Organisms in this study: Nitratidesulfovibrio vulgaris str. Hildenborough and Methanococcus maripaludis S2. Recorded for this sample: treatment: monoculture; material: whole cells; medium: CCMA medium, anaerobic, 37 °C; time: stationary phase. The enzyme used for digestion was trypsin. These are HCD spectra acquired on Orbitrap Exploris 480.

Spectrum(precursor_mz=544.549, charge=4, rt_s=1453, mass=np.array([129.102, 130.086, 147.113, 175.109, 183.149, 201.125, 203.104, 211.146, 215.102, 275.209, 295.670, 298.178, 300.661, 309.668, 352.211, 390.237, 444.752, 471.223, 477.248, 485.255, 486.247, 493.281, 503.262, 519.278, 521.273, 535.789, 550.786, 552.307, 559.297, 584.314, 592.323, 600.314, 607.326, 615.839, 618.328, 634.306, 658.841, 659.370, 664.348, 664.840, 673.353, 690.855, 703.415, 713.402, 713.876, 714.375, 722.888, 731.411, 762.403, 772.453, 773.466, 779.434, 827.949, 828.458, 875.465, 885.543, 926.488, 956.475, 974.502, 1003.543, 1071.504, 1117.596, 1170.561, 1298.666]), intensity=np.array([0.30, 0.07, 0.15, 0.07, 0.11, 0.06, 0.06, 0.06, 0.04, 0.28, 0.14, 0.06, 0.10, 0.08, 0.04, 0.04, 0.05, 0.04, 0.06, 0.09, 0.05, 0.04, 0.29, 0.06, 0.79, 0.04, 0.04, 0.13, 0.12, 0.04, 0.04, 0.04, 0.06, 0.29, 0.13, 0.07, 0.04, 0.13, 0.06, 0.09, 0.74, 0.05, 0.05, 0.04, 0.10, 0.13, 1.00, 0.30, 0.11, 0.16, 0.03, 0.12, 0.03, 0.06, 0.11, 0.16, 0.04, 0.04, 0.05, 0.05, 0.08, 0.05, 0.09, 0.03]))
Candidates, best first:
* KFGSTPIVDLNQLKDEDKK: near certain, 99%
Modified residues: none; Chemical formula: C96H159N25O32; Intensity explained: 78%; Bonds covered: 13 of 18; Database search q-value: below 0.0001; Observed mass: 2174.167 Da
What each peak is: 129.10 y1-H2O, 130.09 y1-NH3, 147.11 y1, 183.15 internal-PI-CO, 211.15 internal-PI, 215.10 internal-VD, 275.21 y2, 300.66 b6-H2O^2+, 309.67 b6^2+, 390.24 y3, 471.22 internal-DLNQ, 493.28 a5, 503.26 b5-H2O, 519.28 y4, 521.27 b5, 550.79 y9-NH3^2+, 552.31 y14^3+, 559.30 y9^2+, 600.31 b6-H2O, 607.33 y10-NH3^2+, 615.84 y10^2+, 618.33 b6, 634.31 y5, 664.35 y11-H2O^2+, 664.84 y11-NH3^2+, 673.35 y11^2+, 703.42 a7, 713.40 b7-H2O, 713.88 y12-H2O^2+, 714.38 b7-NH3, 722.89 y12^2+, 731.41 b7, 762.40 y6, 779.43 y13^2+, 827.95 y14^2+, 828.46 y14^2+ isotope, 1003.54 y8, 1117.60 y9